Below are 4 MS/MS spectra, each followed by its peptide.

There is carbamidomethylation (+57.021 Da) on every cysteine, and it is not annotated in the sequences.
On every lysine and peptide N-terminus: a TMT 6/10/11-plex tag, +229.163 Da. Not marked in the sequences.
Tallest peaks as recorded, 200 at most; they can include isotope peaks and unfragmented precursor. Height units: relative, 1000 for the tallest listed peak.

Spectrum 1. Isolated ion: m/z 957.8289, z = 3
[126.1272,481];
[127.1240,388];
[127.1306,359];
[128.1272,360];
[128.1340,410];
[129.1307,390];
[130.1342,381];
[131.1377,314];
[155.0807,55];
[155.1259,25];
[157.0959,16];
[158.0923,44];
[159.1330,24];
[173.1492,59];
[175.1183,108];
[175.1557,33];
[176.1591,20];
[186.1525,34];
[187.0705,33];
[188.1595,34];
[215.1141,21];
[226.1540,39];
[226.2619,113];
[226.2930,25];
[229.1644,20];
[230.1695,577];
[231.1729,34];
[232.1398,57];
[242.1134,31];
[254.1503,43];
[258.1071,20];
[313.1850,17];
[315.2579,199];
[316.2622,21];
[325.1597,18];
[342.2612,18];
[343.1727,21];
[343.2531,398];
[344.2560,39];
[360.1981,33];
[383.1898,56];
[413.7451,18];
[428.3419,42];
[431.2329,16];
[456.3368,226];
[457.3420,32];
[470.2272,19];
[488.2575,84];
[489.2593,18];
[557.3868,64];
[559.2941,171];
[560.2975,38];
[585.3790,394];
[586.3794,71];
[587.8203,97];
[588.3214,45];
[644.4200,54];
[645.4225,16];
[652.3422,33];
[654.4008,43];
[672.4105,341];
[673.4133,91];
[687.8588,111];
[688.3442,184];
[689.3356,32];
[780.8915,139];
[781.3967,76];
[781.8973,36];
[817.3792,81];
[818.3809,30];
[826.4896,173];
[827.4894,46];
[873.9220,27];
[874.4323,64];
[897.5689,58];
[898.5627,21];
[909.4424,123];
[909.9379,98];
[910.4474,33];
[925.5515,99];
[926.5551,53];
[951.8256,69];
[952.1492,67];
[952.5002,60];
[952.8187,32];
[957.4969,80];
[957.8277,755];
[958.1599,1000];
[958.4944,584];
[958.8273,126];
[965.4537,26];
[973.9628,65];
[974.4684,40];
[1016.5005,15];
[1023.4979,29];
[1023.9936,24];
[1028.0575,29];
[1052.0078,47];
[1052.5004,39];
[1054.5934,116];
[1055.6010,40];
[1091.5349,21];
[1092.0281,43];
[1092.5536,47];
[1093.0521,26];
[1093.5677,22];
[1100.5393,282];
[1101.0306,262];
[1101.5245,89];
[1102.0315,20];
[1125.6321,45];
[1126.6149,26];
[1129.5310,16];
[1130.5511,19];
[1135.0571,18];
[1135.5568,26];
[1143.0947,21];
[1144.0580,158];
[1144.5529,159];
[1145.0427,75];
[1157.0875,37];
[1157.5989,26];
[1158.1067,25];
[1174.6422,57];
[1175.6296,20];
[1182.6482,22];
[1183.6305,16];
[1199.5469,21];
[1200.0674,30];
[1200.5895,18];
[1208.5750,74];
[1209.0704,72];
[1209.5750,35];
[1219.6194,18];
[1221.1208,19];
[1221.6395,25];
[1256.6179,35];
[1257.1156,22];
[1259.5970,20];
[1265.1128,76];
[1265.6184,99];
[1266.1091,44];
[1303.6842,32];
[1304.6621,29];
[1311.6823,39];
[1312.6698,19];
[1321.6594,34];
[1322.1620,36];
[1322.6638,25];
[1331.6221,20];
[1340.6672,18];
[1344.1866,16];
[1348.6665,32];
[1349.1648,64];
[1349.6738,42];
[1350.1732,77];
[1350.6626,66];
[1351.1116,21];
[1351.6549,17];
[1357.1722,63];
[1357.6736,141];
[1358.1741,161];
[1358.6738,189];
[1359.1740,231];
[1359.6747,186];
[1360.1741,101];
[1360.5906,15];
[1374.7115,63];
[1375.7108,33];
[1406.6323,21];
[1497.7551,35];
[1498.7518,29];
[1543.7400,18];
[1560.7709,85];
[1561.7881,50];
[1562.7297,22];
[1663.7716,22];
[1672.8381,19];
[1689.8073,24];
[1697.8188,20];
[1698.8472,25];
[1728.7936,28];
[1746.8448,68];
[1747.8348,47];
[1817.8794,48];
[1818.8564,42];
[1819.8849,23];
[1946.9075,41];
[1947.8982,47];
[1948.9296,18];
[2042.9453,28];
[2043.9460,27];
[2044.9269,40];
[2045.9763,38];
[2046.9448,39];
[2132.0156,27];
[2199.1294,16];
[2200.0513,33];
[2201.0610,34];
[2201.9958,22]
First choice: LLESPGVEAGEGEAEKEEAGAQGR (near certain)
Share of listed intensity explained: 82%
Fragment annotation:
126.13 → tag reporter
127.12 → tag reporter
127.13 → tag reporter
128.13 → tag reporter
128.13 → tag reporter
129.13 → tag reporter
130.13 → tag reporter
131.14 → tag reporter
155.08 → int(PG)
157.10 → int(GV)
158.09 → y1-NH3
175.12 → y1
187.07 → int(GE)
215.11 → y2-NH3
230.17 → intact tag
231.17 → intact tag isotope
232.14 → y2
242.11 → int(SPG)
254.15 → int(PGV)
258.11 → int(EAG)
315.26 → a1
316.26 → a1 isotope
343.17 → y3-NH3
343.25 → b1
344.26 → b1 isotope
360.20 → y3
383.19 → int(PGVE)
428.34 → a2
431.23 → y4
456.34 → b2
457.34 → b2 isotope
488.26 → y5
489.26 → y5 isotope
557.39 → a3
559.29 → y6
560.30 → y6 isotope
585.38 → b3
586.38 → b3 isotope
587.82 → y9 2+
588.32 → y9 2+ isotope
644.42 → a4
645.42 → a4 isotope
652.34 → y10 2+
654.40 → b4-H2O
672.41 → b4
673.41 → b4 isotope
687.86 → y11 2+
688.34 → y7
780.89 → y13 2+
781.40 → y13 2+ isotope
781.90 → y13 2+ 2nd isotope
817.38 → y8
818.38 → y8 isotope
826.49 → b6
827.49 → b6 isotope
873.92 → y15 2+
909.44 → y16 2+
909.94 → y16 2+ isotope
910.45 → y16 2+ 2nd isotope
925.55 → b7
926.56 → b7 isotope
951.83 → precursor-H2O 3+
957.83 → precursor 3+
958.16 → precursor 3+ isotope
958.49 → precursor 3+ 2nd isotope
958.83 → precursor 3+ 3rd isotope
965.45 → y17-NH3 2+
973.96 → y17 2+
974.47 → y17 2+ isotope
1023.50 → y18 2+
1023.99 → y18 2+ isotope
1028.06 → b16 2+
1052.01 → y19 2+
1052.50 → y19 2+ isotope
1054.59 → b8
1055.60 → b8 isotope
1091.53 → y20-H2O 2+
1092.03 → y20-NH3 2+
1100.54 → y20 2+
1125.63 → b9
1135.06 → y21-H2O 2+
1135.56 → y21-H2O 2+ isotope
1144.06 → y21 2+
1144.55 → y21 2+ isotope
1157.09 → b18 2+
1157.60 → b18 2+ isotope
1158.11 → b18 2+ 2nd isotope
1174.64 → y9
1182.65 → b10
1200.07 → y22-NH3 2+
1208.58 → y22 2+
1209.07 → y22 2+ isotope
1209.58 → y22 2+ 2nd isotope
1221.12 → b20 2+
1265.11 → y23 2+
1265.62 → y23 2+ isotope
1266.11 → y23 2+ 2nd isotope
1303.68 → y10
1311.68 → b11
1340.67 → b23-NH3 2+
1349.16 → b23 2+
1349.67 → b23 2+ isotope
1350.17 → b23 2+ 2nd isotope
1357.67 → y11-NH3
1358.67 → y11-NH3 isotope
1359.67 → y11-NH3 2nd isotope
1374.71 → y11
1375.71 → y11 isotope
1497.76 → b13
1498.75 → b13 isotope
1543.74 → y13-NH3
1560.77 → y13
1689.81 → y14
1697.82 → b15
1746.84 → y15
1747.83 → y15 isotope
1817.88 → y16
1946.91 → y17
1947.90 → y17 isotope
2045.98 → y18
2200.05 → y20
2201.06 → y20 isotope

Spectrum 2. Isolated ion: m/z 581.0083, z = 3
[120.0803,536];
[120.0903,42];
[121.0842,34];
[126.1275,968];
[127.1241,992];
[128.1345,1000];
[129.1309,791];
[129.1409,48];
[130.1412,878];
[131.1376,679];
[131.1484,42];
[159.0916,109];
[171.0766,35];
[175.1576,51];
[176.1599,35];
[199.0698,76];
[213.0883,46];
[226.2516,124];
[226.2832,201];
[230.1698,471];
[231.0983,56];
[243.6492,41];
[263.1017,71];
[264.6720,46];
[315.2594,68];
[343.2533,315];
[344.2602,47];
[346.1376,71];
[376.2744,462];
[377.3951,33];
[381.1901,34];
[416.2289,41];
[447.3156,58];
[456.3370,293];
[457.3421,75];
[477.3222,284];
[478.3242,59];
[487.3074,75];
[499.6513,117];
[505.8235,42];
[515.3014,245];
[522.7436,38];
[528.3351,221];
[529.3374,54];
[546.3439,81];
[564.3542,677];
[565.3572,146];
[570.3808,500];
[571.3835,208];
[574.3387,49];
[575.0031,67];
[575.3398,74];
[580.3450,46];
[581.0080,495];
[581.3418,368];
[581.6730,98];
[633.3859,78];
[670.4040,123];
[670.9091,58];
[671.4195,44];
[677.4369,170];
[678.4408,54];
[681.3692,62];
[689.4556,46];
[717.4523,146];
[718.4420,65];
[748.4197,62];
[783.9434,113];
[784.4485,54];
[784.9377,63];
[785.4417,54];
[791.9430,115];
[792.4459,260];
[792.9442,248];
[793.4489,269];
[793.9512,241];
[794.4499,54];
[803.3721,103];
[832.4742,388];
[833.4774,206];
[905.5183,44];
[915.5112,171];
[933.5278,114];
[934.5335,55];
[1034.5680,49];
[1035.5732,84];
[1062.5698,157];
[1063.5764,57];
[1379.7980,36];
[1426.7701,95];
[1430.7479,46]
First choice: LLNFDTELSTK as its M+2 isotope (near certain)
Share of listed intensity explained: 69%
Fragment annotation:
120.08 → F immonium
121.08 → F immonium isotope
126.13 → tag reporter
127.12 → tag reporter
128.13 → tag reporter
129.13 → tag reporter
129.14 → tag reporter
130.14 → tag reporter
131.14 → tag reporter
131.15 → tag reporter
213.09 → int(TE-H2O)
230.17 → intact tag
231.10 → int(TE)
263.10 → int(FD)
315.26 → a1
343.25 → b1
344.26 → b1 isotope
376.27 → y1
456.34 → b2
457.34 → b2 isotope
477.32 → y2
478.32 → y2 isotope
546.34 → y3-H2O
564.35 → y3
565.36 → y3 isotope
570.38 → b3
571.38 → b3 isotope
574.34 → precursor-H2O 3+
677.44 → y4
678.44 → y4 isotope
689.46 → a4
717.45 → b4
832.47 → b5
833.48 → b5 isotope
915.51 → b6-H2O
933.53 → b6
934.53 → b6 isotope
1034.57 → a7
1035.57 → a7 isotope
1062.57 → b7
1063.58 → b7 isotope

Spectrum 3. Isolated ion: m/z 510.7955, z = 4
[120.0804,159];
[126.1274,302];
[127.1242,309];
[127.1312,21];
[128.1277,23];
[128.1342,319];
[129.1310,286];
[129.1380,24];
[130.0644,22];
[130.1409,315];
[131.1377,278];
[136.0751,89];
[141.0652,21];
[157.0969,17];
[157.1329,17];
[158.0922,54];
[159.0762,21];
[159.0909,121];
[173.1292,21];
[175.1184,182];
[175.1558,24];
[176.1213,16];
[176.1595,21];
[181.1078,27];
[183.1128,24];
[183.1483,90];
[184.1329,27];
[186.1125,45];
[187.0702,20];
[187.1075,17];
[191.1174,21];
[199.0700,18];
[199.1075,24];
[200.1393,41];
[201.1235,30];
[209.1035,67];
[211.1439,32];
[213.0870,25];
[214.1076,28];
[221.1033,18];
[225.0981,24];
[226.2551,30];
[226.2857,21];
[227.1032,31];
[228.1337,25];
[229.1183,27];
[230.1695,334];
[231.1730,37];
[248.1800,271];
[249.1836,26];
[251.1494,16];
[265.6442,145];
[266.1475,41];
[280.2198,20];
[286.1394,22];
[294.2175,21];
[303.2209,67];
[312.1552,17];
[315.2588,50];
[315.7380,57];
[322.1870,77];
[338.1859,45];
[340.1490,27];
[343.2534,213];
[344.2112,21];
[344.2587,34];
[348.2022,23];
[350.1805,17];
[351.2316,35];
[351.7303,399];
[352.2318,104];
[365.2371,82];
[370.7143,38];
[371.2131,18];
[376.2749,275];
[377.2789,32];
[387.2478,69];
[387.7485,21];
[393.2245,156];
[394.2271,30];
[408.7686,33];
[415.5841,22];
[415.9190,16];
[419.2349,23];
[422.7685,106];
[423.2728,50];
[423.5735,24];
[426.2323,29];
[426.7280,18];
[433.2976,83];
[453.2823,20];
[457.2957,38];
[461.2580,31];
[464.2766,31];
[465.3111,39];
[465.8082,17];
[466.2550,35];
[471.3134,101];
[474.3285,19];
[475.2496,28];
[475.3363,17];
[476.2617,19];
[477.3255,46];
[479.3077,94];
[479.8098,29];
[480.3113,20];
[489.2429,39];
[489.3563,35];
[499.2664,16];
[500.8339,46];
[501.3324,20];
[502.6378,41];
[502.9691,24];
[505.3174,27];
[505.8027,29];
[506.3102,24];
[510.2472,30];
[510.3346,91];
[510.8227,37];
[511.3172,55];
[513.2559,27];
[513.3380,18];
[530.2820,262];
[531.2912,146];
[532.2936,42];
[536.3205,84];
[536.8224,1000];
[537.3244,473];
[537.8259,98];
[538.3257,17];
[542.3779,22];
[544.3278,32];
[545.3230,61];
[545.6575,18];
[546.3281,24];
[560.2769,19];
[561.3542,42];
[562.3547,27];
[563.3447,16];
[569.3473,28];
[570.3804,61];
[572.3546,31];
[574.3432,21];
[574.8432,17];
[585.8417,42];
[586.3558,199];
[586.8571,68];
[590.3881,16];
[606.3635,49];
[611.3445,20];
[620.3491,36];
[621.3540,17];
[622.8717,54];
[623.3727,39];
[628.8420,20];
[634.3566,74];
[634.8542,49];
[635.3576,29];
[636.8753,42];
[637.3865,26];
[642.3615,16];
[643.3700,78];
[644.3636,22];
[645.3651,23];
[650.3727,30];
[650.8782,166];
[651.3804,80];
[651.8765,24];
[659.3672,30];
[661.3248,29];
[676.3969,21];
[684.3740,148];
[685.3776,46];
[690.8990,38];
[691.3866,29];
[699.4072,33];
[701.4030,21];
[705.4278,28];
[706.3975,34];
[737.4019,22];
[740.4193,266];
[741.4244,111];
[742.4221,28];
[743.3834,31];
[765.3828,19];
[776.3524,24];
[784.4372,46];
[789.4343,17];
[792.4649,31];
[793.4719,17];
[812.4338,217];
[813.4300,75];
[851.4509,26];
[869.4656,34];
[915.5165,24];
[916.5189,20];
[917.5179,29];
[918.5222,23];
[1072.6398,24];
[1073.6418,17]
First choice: KN[Deamidated]AALDVEPIHAFR (near certain)
Share of listed intensity explained: 58%
Fragment annotation:
120.08 → F immonium
126.13 → tag reporter
127.12 → tag reporter
127.13 → tag reporter
128.13 → tag reporter
128.13 → tag reporter
129.13 → tag reporter
129.14 → tag reporter
130.14 → tag reporter
131.14 → tag reporter
158.09 → y1-NH3
159.08 → int(N[Deamidated]A-CO)
175.12 → y1
176.12 → y1 isotope
181.11 → int(HA-CO)
183.15 → int(PI-CO)
187.07 → int(N[Deamidated]A)
199.11 → int(EP-CO)
201.12 → int(LD-CO)
209.10 → int(HA)
211.14 → int(PI)
227.10 → int(EP)
229.12 → int(LD)
230.17 → intact tag
231.17 → intact tag isotope
251.15 → int(IH)
265.64 → y4 2+
266.15 → y4 2+ isotope
294.22 → b1 2+
322.19 → y2
348.20 → int(PIH)
351.73 → b2 2+
352.23 → b2 2+ isotope
370.71 → y6 2+
371.21 → y6 2+ isotope
387.25 → b3 2+
387.75 → b3 2+ isotope
393.22 → y3
394.23 → y3 isotope
422.77 → b4 2+
423.27 → b4 2+ isotope
426.23 → y7-H2O 2+
476.26 → y8-NH3 2+
479.31 → b5 2+
479.81 → b5 2+ isotope
480.31 → b5 2+ 2nd isotope
513.26 → y4-NH3
530.28 → y4
536.82 → b6 2+
537.32 → b6 2+ isotope
537.83 → b6 2+ 2nd isotope
538.33 → b6 2+ 3rd isotope
586.36 → b7 2+
586.86 → b7 2+ isotope
642.36 → b8-NH3 2+
643.37 → y5
650.88 → b8 2+
651.38 → b8 2+ isotope
651.88 → b8 2+ 2nd isotope
690.90 → b9-NH3 2+
699.41 → b9 2+
740.42 → y6
741.42 → y6 isotope
742.42 → y6 2nd isotope
851.45 → y7-H2O
869.47 → y7
1072.64 → b6
1073.64 → b6 isotope

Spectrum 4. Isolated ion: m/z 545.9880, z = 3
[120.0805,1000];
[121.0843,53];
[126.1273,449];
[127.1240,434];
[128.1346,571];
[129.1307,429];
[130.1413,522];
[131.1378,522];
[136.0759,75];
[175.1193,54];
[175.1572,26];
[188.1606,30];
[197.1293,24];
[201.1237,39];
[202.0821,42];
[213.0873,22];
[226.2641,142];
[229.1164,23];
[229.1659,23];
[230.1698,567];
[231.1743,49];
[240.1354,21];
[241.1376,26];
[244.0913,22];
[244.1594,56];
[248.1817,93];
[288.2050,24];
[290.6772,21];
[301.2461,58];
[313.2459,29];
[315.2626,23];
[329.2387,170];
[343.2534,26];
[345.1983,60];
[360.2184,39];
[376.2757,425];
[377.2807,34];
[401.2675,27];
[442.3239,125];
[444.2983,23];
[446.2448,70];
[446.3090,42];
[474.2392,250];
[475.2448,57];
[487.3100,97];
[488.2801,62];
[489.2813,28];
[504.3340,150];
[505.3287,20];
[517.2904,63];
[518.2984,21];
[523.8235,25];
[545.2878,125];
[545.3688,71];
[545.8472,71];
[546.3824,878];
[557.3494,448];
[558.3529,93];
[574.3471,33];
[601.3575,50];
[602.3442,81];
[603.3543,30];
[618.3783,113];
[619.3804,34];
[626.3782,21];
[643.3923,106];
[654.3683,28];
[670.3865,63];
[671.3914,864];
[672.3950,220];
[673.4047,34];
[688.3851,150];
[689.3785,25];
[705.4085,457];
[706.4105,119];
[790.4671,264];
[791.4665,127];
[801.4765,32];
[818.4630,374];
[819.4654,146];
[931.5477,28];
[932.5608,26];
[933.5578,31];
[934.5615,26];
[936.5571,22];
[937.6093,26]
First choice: VLN[Deamidated]NFISNQK (near certain)
Share of listed intensity explained: 75%
Fragment annotation:
120.08 → F immonium
121.08 → F immonium isotope
126.13 → tag reporter
127.12 → tag reporter
128.13 → tag reporter
129.13 → tag reporter
130.14 → tag reporter
131.14 → tag reporter
201.12 → int(IS)
202.08 → int(SN)
229.12 → int(LN[Deamidated])
230.17 → intact tag
231.17 → intact tag isotope
244.16 → y2-NH3 2+
301.25 → a1
329.24 → b1
376.28 → y1
377.28 → y1 isotope
442.32 → b2
487.31 → y2-NH3
504.33 → y2
557.35 → b3
558.35 → b3 isotope
601.36 → y3-NH3
618.38 → y3
619.38 → y3 isotope
654.37 → y9 2+
671.39 → b4
672.40 → b4 isotope
688.39 → y4-NH3
705.41 → y4
706.41 → y4 isotope
790.47 → a5
791.47 → a5 isotope
818.46 → b5
819.47 → b5 isotope
931.55 → b6

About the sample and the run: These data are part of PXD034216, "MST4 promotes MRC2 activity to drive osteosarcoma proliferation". The sample under study is from Homo sapiens. Conditions of this sample: strain: SaOS-2; material: osteosarcoma cells; tmt mix: MST4 overexpression and empty vector control, three replicates each. The peptides come from proteins digested with trypsin. Spectra from Orbitrap Fusion, fragmentation method HCD.